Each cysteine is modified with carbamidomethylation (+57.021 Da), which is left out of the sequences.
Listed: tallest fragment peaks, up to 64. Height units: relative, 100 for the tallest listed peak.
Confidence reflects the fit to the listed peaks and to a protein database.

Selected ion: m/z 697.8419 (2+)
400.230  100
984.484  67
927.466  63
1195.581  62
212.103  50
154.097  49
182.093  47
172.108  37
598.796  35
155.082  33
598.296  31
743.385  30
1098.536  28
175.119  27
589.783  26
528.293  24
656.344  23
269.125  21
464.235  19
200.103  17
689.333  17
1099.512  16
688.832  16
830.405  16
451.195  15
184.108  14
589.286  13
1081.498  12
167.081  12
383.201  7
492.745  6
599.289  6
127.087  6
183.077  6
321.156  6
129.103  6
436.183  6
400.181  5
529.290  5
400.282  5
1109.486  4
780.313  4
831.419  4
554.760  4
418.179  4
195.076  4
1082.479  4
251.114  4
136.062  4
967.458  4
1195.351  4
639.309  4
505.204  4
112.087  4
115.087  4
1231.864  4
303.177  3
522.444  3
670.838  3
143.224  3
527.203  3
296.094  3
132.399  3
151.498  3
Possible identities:
- QAPNGPSSQQPQR, 99%
Modifications: none
Mass error: -0.4 ppm
Matched intensity: 82%
Cleavages seen: 11 of 12
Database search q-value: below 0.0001
Protein: 5'-3' exoribonuclease 1 (NCU06678, Q7S7J5)
Precursor neutral mass: 1393.669 Da
Order not shown by the fragments: Q1-A2
Marked peaks:
y1 175.12
y2 303.18
y3 400.23
y4 528.29
y5 656.34
y6 743.39
y7 830.41
y8 927.47
y8^2 464.24
y9 984.48
y9^2 492.75
y10 1098.54
y11 1195.58
y11^2 598.30
b2 200.10
y3-NH3 383.20
y9-NH3 967.46
y10-NH3 1081.50
y11-H2O^2 589.29
y11-NH3^2 589.78
b2-H2O 182.09
b2-NH3 183.08
b5-NH3 451.20
a2 172.11
prec-H2O^2 688.83
prec-NH3^2 689.33
GP-CO internal 127.09
GP internal 155.08
PN-CO internal 184.11
PN internal 212.10
PNG internal 269.13
PSSQ internal 400.18
immonium R-NH3 112.09
y11^2 isotope 598.80

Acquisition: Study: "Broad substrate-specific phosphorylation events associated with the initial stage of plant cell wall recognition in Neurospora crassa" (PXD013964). Sample: Neurospora crassa. Recorded for this sample: strain: FGSC 2489; genotype: wild type; medium: Vogel's salts, pre-grown on 2% sucrose; treatment: D-galacturonic acid + L-rhamnose; dose: 1 mM each; time: 2 minute. Enzyme: trypsin. MS instrument: Q Exactive.